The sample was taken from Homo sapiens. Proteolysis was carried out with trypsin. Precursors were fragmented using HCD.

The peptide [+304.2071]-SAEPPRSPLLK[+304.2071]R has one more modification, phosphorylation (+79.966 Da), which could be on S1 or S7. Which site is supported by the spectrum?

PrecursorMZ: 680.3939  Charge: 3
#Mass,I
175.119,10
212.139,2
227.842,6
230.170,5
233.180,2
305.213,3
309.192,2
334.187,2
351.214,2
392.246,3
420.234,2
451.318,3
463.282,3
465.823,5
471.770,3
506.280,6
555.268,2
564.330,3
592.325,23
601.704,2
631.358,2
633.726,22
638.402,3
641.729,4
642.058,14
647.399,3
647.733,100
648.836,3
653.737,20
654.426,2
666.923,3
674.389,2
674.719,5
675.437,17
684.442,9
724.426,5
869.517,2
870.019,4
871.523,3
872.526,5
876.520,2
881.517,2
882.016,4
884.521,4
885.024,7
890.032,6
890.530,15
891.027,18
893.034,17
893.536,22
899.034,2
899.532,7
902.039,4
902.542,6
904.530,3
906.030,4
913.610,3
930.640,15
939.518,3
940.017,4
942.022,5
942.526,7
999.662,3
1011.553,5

The site of modification is S7; the peptide is [+304.2071]-SAEPPRS[+79.9663]PLLK[+304.2071]R. Checked against b(3) at 592.325, y(9)(2+) at 724.426 and b(6) at 942.526: S7 fits, no fit for S1.

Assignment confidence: 0.99
Fragment ions: 175.119 -> y(1), 930.640 -> y(5), 465.823 -> y(5)(2+), 724.426 -> y(9)(2+), 392.246 -> b(1), 463.282 -> b(2), 592.325 -> b(3), 942.526 -> b(6), 471.770 -> b(6)(2+), 555.268 -> b(7)(2+), 913.610 -> y(5)-NH3, 999.662 -> y(6)-H3PO4, 675.437 -> y(9)-H3PO4(2+), 1011.553 -> b(7)-H3PO4, 506.280 -> b(7)-H3PO4(2+), 564.330 -> a(3), 647.733 -> precursor-H3PO4(3+), 674.389 -> precursor-H2O(3+), 674.719 -> precursor-NH3(3+), 351.214 -> int PPR, 305.213 -> intact tag